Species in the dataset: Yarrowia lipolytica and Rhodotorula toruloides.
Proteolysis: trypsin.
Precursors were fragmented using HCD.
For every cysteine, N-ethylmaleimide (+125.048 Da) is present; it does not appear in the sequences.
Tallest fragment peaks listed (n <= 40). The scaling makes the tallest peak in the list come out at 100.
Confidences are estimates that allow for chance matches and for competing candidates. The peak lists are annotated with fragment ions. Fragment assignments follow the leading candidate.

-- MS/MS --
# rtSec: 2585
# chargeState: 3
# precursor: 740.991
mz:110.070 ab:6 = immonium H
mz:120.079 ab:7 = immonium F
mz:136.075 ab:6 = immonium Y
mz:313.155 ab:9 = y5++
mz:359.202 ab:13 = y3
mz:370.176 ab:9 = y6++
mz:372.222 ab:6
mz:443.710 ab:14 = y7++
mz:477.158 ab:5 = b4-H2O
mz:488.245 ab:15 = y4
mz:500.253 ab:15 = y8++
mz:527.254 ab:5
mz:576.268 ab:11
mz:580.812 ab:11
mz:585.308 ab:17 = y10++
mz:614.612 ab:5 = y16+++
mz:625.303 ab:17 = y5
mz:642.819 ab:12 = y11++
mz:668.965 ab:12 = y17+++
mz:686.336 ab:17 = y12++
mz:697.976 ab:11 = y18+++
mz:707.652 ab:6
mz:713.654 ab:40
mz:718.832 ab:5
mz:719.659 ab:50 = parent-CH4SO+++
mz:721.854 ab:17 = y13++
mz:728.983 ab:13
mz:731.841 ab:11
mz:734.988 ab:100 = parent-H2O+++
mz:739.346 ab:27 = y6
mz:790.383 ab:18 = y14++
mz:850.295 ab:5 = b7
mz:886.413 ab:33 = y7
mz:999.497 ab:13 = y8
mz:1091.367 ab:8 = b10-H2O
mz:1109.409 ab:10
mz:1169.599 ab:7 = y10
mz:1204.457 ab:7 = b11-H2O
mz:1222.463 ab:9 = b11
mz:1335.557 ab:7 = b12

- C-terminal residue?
  Arginine, R.

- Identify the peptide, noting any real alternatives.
  ESYDM[Oxidation]HASN[Deamidated]GILFNHESPR, probability 0.98